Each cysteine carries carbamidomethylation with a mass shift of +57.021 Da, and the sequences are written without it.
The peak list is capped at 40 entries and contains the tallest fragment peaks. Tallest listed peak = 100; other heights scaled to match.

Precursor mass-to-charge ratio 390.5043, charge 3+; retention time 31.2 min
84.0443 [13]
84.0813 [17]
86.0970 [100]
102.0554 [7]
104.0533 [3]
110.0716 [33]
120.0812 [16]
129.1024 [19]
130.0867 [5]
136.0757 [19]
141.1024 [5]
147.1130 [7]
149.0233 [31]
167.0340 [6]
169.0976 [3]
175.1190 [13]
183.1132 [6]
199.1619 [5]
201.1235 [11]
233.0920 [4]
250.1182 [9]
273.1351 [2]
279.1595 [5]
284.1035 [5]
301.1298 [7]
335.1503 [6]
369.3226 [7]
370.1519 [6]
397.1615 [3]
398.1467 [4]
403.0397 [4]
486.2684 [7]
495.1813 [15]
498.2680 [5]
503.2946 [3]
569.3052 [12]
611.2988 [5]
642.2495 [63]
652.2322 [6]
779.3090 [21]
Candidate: LNYHFCCR (99%)
Molecular formula: C50H72N16O13S2
Precursor error: +0.4 ppm
Matched intensity: 57%
Neutral mass: 1168.491 Da
Order taken from the database: L1-Y3
Fragment matches:
86.0970,immonium L/I
642.2495,y4
110.0716,immonium H
779.3090,y5
136.0757,immonium Y
120.0812,immonium F
495.1813,y3
175.1190,y1
301.1298,int(YH)
335.1503,y2
273.1351,int(YH-CO)

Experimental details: Sample from Schistosoma mansoni. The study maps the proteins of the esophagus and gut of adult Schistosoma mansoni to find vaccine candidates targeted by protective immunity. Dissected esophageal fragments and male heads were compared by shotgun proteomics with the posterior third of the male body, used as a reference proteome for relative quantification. Recorded for this sample: material: esophageal fragment; time: adult, 45 days after mouse infection. Digestion was done with trypsin.